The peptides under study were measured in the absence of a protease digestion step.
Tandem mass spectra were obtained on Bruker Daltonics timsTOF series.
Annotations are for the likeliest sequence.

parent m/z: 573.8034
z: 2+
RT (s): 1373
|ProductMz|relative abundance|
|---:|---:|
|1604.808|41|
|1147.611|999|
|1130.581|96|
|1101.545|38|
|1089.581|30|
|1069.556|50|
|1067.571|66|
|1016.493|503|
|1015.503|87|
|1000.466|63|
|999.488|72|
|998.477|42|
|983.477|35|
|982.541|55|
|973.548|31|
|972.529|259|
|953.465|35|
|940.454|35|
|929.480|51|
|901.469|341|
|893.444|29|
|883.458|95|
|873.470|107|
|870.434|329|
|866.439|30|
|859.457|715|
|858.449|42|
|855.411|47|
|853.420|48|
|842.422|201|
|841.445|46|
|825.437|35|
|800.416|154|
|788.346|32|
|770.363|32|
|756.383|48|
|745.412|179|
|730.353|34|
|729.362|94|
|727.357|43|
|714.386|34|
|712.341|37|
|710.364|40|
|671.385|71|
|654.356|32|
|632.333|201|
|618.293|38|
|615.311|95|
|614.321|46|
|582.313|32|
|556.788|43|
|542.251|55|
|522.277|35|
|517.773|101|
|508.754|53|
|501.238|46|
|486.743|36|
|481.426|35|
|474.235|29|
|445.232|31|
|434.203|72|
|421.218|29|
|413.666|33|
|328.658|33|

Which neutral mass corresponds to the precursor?
Computed: 1145.592 Da. Method: (m/z − 1.00728) × 2.

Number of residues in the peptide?
Peptide length = 10 residues.

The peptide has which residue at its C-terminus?
Leucine or isoleucine (L/I)

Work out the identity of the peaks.
  421.22 y7-H2O 2+
  501.24 internal-RETN
  614.32 y5-H2O
  615.31 y5-NH3
  632.33 y5
  654.36 b6-NH3
  671.39 b6
  745.41 y6
  800.42 b7
  841.45 y7-H2O
  842.42 y7-NH3
  859.46 y7
  873.47 a8
  883.46 b8-H2O
  901.47 b8
  972.53 y8
  973.55 y8 isotope
  998.48 b9-NH3
  1015.50 b9

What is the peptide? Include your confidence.
SSLNLRETNL
Match confidence: confident

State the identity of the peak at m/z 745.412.
The peak at m/z 745.412 belongs to y6, i.e. the last 6 residues (LRETNL), charge 1+.

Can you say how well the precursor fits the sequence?
theoretical_mz=573.8093; error=-10.3 ppm.

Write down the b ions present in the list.
b6, b7, b8 and b9.